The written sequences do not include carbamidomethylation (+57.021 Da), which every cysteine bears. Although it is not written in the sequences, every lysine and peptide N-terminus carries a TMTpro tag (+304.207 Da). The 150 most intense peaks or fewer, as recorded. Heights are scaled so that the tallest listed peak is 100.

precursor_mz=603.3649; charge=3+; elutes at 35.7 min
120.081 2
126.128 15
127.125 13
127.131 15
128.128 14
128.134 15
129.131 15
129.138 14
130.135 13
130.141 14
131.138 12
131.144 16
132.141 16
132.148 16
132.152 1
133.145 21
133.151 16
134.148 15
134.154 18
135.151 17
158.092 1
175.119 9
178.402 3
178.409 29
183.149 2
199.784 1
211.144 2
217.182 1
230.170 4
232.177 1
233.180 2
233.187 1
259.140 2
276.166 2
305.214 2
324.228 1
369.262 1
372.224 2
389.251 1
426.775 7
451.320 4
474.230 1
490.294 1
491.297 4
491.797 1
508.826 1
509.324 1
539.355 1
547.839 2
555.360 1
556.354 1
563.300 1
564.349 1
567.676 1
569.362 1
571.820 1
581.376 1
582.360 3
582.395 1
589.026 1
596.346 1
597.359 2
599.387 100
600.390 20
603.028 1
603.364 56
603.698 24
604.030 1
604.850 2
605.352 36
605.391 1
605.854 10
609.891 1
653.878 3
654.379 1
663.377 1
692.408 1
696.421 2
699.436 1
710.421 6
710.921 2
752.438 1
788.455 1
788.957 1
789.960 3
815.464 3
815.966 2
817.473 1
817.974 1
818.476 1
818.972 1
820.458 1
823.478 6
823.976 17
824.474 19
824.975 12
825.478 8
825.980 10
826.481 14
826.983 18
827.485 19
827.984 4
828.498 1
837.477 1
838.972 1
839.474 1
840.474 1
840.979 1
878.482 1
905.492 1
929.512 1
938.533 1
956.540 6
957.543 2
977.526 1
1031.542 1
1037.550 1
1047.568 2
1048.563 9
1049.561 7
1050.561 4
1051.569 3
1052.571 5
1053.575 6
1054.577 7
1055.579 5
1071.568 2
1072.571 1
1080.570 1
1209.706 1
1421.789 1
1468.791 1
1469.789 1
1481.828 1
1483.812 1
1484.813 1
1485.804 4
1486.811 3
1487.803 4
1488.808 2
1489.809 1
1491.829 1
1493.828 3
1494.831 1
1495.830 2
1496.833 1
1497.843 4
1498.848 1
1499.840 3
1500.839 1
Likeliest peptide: KDELDPLLTR
Est. probability: 99%
Other contenders: none in contention
Calculated mass: 1807.0700 Da
Error: +1.6 ppm
Bonds covered: 9 of 9
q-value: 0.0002
Species: Homo sapiens
Measured neutral mass: 1807.073 Da
Order not fixed by the main ion series: none
Fragment assignments:
126.128  reporter
127.125  reporter
127.131  reporter
128.128  reporter
128.134  reporter
129.131  reporter
129.138  reporter
130.135  reporter
130.141  reporter
131.138  reporter
131.144  reporter
132.141  reporter
132.148  reporter
132.152  reporter
133.145  reporter
133.151  reporter
134.148  reporter
134.154  reporter
135.151  reporter
158.092  y1-17
175.119  y1
183.149  int. PL-28
211.144  int. PL
259.140  y2-17
276.166  y2
305.214  tag ion
324.228  int. PLL
369.262  b1^2
372.224  y3-17
389.251  y3
426.775  b2^2
491.297  b3^2
491.797  b3^2+i
547.839  b4^2
581.376  y5-18
582.360  y5-17
596.346  b5-18^2
597.359  parent-18^3
599.387  y5
600.390  y5+i
603.364  parent^3
603.698  parent^3+i
604.030  parent^3+2i
605.352  b5^2
605.854  b5^2+i
653.878  b6^2
654.379  b6^2+i
710.421  b7^2
710.921  b7^2+i
938.533  y8-18
956.540  y8
957.543  y8+i
1071.568  y9
1072.571  y9+i
1209.706  b5

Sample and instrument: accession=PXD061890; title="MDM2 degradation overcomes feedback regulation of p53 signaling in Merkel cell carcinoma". Origin (species): Homo sapiens. Digest: trypsin. Instrument: Orbitrap Fusion Lumos; fragmentation: HCD.